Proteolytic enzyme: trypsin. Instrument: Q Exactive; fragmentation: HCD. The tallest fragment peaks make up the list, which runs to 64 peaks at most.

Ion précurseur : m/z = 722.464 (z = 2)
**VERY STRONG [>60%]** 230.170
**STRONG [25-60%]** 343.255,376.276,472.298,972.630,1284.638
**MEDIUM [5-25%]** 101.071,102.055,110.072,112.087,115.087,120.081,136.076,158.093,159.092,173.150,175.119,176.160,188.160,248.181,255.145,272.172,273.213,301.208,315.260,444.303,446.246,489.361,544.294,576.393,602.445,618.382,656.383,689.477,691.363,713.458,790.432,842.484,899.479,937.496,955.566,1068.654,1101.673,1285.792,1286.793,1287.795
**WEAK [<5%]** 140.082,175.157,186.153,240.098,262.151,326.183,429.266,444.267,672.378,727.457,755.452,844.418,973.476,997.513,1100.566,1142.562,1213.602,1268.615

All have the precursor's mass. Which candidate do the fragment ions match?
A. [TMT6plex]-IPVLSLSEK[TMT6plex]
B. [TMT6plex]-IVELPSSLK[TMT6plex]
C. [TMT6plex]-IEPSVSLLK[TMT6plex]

It is C, [TMT6plex]-IEPSVSLLK[TMT6plex].

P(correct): 99%
Peak labels: {"immonium E": 102.055, "whole tag": 230.170, "a(1)": 315.260, "b(1)": 343.255, "y(1)": 376.276, "a(2)": 444.303, "b(2)": 472.298, "y(2)": 489.361, "y(3)": 602.445, "b(4)": 656.383, "y(4)": 689.477, "p-H2O++": 713.458, "a(5)": 727.457, "b(5)": 755.452, "b(6)": 842.484, "b(7)": 955.566, "y(7)": 972.630, "b(8)": 1068.654, "y(8)": 1101.673}
Probable second peptide in the scan: [TMT6plex]-AQDFVFYAPR (2+, m/z 721.88): y(1) 175.119, y(2) 272.172, b(2) 429.266, b(3) 544.294, b(4) 691.363, b(5) 790.432, y(7) 899.479, b(6) 937.496, b(7) 1100.566, y(9) 1142.562